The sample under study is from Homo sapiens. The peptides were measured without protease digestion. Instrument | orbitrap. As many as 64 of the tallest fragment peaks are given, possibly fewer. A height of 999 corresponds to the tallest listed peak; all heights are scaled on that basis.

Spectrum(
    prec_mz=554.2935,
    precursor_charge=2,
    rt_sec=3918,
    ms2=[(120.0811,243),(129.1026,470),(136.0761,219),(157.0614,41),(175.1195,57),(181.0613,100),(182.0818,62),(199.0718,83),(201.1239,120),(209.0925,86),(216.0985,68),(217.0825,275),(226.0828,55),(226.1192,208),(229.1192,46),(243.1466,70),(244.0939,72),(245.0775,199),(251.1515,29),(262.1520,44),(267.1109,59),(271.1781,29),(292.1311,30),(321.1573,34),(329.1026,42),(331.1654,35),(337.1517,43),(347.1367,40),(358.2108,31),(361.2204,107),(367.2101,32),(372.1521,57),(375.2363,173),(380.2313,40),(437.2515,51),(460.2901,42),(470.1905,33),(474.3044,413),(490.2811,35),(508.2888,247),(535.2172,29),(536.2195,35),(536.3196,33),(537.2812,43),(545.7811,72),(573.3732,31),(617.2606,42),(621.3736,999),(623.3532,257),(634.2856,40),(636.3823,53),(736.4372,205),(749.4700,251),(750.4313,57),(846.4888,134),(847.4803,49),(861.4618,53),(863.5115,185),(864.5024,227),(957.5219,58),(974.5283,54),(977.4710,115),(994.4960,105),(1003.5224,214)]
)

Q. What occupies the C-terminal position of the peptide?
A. Tyrosine, Y.

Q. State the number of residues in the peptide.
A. 9 residues.

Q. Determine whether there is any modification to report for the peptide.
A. No modification to report.

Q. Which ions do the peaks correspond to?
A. 136.0761 immonium Y | 182.0818 y1 | 216.0985 a2 | 226.0828 b2-H2O | 244.0939 b2 | 321.1573 y2-NH3 | 372.1521 b3 | 437.2515 y3 | 536.3196 y4 | 545.7811 precursor-NH3^2 | 623.3532 y5 | 736.4372 y6 | 846.4888 y7-H2O | 864.5024 y7

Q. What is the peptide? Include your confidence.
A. NEQLSVVRY, probability 0.99
Probably mixed in: DENKFVSRL [z=2] - 245.0775 b2 | 375.2363 y3 | 474.3044 y4 | 621.3736 y5 | 634.2856 b5 | 749.4700 y6 | 863.5115 y7